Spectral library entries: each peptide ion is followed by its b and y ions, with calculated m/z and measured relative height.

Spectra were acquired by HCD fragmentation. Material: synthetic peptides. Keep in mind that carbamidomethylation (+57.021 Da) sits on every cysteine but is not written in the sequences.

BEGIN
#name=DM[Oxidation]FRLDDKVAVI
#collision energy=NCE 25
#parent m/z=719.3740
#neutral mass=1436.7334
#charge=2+
132.10|1[y1] 231.17|9[y2] 263.07|5[b2] 302.21|3[y3] 401.28|2[y4] 410.14|1[b3] 519.24|11[b8^2] 529.37|3[y5] 566.24|4[b4] 568.77|40[b9^2]
588.34|1[y10^2] 604.29|82[b10^2] 644.40|4[y6] 653.83|100[b11^2] 661.86|12[y11^2] 679.32|5[b5] 794.35|10[b6] 909.38|12[b7] 1037.47|8[b8] 1136.54|8[b9]
1207.58|5[b10]
END

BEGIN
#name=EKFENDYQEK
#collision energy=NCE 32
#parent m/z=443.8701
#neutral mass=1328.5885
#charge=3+
147.11|100[y1] 258.14|96[b2] 276.16|58[y2] 404.21|64[y3] 405.21|26[b3] 536.73|9[y8^2] 567.28|85[y4] 682.30|48[y5] 796.35|11[y6]
END

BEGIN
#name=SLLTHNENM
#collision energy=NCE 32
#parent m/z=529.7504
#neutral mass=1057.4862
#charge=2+
150.06|58[y1] 201.12|100[b2] 264.10|18[y2] 314.21|7[b3] 415.26|3[b4] 507.19|4[y4] 552.31|15[b5] 644.25|30[y5] 666.36|39[b6] 745.29|25[y6]
795.40|41[b7] 858.38|55[y7] 909.44|25[b8] 971.46|3[y8]
END